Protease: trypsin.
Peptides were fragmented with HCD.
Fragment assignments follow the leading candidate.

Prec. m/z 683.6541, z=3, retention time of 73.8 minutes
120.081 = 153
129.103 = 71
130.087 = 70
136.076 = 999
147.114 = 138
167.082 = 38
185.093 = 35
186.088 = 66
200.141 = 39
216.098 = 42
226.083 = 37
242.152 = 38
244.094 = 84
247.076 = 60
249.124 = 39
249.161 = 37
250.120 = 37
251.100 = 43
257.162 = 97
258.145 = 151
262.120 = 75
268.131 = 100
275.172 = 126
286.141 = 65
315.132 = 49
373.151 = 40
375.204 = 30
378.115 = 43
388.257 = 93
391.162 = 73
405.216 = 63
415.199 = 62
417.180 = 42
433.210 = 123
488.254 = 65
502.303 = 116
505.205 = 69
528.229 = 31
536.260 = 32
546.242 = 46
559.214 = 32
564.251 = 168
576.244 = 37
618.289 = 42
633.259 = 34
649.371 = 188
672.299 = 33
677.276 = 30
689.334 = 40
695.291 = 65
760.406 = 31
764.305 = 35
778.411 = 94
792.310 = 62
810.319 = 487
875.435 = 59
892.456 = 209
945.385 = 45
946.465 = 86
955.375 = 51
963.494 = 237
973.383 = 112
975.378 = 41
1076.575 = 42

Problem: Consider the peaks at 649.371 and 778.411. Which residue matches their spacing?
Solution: The residue matching the gap of 129.040 is glutamate (E), residue mass 129.043.

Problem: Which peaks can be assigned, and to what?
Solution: 120.081 -> F immonium, 129.103 -> y1-18, 130.087 -> y1-17, 136.076 -> Y immonium, 147.114 -> y1, 167.082 -> b2-18, 185.093 -> b2, 186.088 -> internal AN, 216.098 -> internal NE-28, 226.083 -> internal NE-18, 242.152 -> internal IQ, 244.094 -> internal NE, 247.076 -> internal MD, 249.124 -> internal TF, 257.162 -> y2-18, 258.145 -> a3, 262.120 -> internal FN, 268.131 -> b3-18, 275.172 -> y2, 286.141 -> b3, 315.132 -> internal ANE, 373.151 -> internal NEF-18, 375.204 -> internal FNI, 378.115 -> internal MMD, 388.257 -> y3, 391.162 -> internal NEF, 405.216 -> a4, 415.199 -> b4-18, 433.210 -> b4, 502.303 -> y4, 505.205 -> internal NEFN, 536.260 -> a5, 546.242 -> b5-18, 564.251 -> b5, 649.371 -> y5, 677.276 -> b6-18, 695.291 -> b6, 760.406 -> y6-18, 778.411 -> y6, 792.310 -> b7-18, 810.319 -> b7, 875.435 -> y7-17, 892.456 -> y7, 945.385 -> a8, 946.465 -> y8-17, 955.375 -> b8-18, 963.494 -> y8, 973.383 -> b8, 1076.575 -> y9

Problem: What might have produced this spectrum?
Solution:
1) PSTFMMDYLANEFNIQK, 99%

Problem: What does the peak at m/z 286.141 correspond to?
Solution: At m/z 286.141: b3, corresponding to the first 3 residues (PST), charge 1+.

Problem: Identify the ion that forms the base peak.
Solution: For m/z 136.076, the assignment is Y immonium: the immonium ion of tyrosine.